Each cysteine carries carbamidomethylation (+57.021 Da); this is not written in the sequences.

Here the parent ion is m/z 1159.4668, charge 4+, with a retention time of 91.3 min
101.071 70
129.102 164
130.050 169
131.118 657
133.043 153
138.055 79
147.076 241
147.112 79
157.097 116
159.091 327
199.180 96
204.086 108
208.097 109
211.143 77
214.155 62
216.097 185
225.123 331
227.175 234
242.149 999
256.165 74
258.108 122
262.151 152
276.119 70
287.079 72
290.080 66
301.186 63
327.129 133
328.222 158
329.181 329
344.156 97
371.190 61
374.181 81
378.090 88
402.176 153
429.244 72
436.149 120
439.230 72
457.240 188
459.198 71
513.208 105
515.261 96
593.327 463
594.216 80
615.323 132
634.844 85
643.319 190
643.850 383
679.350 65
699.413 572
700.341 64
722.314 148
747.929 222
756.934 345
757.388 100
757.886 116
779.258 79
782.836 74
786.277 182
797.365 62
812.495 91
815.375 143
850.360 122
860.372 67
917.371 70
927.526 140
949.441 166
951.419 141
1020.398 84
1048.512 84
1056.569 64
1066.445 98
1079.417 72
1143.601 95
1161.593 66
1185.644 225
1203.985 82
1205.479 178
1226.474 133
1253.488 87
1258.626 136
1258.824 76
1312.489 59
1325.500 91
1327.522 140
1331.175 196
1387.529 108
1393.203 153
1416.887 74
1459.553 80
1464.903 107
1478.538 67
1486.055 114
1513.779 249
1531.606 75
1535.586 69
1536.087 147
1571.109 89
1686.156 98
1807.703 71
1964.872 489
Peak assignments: 242.149 = b2, 225.123 = b2-NH3, 329.181 = b3, 159.091 = Imm-W, 147.076 = y1, 1331.175 = y33+++, 643.319 = b6, 457.240 = b5, 216.097 = internal-SGA, 1205.479 = y30+++, 130.050 = y1-NH3, 402.176 = internal-SGAW, 1393.203 = y34+++, 133.043 = Imm-C(cam), 722.314 = y6, 1536.087 = y25++ 13C, 951.419 = y8, 1327.522 = y11, 1226.474 = y10, 615.323 = a6, 258.108 = y2-H2O, 436.149 = y3, 1486.055 = y24++, 1464.903 = y37+++, 1066.445 = y9, 344.156 = internal-QSGA, 1571.109 = y26++, 378.090 = internal-GCC, 1020.398 = b9, 1203.985 = y20++, 1459.553 = b24-NH3++, 594.216 = y5, 1258.824 = y31+++, 1531.606 = y13, 1416.887 = y35+++, 439.230 = b5-H2O, 429.244 = a5, 459.198 = internal-QAVC, 1807.703 = y30++, 101.071 = Imm-Q, 276.119 = y2, 1535.586 = y25++, 860.372 = b8, 700.341 = b7, 301.186 = a3, 214.155 = a2
Interpretation: LQSGAWGCCPFTQAVCCEDHIHCCPAGFTCDTQKGTCEQ as its M+1 isotope
Confidence: fairly high, 90%
Also possible: none in contention
PTMs: only the fixed ones
Formula: C188H281N57O65S8
Bonds covered: 22 of 38
Protein match: Progranulin (GRN, P28799)
Precursor neutral mass: 4633.838 Da (M+1 peak)
Order not shown by the fragments: L1-Q2, P10-Q13, C16-D19, H20-A26, G27-F28, T32-Q33, G35-T36

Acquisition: Sample organism: Homo sapiens. The data were collected using HCD fragmentation.